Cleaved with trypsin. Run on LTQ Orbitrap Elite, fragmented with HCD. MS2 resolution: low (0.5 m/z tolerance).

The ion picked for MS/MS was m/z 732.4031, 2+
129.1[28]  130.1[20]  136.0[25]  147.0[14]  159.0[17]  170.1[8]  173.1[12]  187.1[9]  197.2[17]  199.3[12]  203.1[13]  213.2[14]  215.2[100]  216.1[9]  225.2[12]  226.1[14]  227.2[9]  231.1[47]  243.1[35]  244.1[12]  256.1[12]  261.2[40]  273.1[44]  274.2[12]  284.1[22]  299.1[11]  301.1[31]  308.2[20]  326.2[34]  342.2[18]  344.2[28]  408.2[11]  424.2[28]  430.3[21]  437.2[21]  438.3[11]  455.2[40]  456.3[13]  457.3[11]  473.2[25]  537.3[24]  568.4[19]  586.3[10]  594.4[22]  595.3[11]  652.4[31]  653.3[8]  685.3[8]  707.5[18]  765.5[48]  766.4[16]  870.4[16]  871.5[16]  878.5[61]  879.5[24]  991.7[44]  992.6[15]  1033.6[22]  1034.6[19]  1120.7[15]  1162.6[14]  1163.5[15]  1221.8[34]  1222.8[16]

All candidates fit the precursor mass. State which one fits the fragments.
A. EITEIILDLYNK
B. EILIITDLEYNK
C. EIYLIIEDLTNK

Candidate A. b and y ions that find a matching peak: 14 for A, 5 for B and 5 for C.

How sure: 0.99
Marked peaks: 129.1 y1-18; 136.0 imm(Y); 147.0 y1; 215.2 a2; 225.2 b2-18; 243.1 b2; 261.2 y2; 326.2 b3-18; 344.2 b3; 424.2 y3; 455.2 b4-18; 456.3 b4-18 M+1; 473.2 b4; 537.3 y4; 568.4 b5-18; 586.3 b5; 652.4 y5; 653.3 y5 M+1; 765.5 y6; 766.4 y6 M+1; 878.5 y7; 879.5 y7 M+1; 991.7 y8; 992.6 y8 M+1; 1120.7 y9; 1221.8 y10; 1222.8 y10 M+1